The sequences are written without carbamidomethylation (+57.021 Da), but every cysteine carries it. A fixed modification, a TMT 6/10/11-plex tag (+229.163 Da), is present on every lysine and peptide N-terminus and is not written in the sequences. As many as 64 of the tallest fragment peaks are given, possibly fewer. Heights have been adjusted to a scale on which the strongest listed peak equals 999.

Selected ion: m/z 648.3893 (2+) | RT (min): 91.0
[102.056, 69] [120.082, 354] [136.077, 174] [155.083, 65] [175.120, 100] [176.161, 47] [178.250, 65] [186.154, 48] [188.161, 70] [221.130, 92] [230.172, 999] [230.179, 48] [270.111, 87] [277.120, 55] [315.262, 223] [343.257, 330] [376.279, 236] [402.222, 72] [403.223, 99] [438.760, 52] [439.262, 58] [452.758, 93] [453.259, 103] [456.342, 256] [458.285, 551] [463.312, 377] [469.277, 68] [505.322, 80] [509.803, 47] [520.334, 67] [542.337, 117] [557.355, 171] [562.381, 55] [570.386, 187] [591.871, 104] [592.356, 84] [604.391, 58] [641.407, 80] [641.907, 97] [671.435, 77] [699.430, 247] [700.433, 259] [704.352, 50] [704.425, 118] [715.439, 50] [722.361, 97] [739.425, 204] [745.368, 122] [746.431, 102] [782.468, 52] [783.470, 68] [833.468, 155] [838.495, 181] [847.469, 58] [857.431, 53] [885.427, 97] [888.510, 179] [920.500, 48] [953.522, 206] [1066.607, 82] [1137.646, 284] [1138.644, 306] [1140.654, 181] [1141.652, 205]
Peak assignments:
y1 +K: 376.279
y2 +S: 463.312
y3 +E: 592.356
y4 +F: 739.425
y5 +V: 838.495
y6 +D: 953.522
b1 +I: 343.257
b2 +D: 458.285
b3 +V: 557.355
b4 +F: 704.425
b5 +E: 833.468
b6 +S: 920.500
a1: 315.262
Imm-E: 102.056
Imm-F: 120.082
intact tag: 230.172
Best match: IDVFESK 99%
Calculated mass: 1294.7538 Da; Precursor mass error: +7.9 ppm; Intensity explained: 46%; Cleavages seen: 6 of 6; From protein: Polyamine aminopropyltransferase (speE, B8FZG7); Taxon: Desulfitobacterium hafniense; Precursor neutral mass: 1294.764 Da; Stretches of unproven order: none

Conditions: The origin of the sample is Desulfitobacterium hafniense DCB-2. The sample: strain: DCB-2; material: cells; extract: OFF-Gel peptide fraction; fraction: 01. Cleaved with trypsin. Precursors were fragmented using HCD; instrument: Orbitrap Fusion Lumos.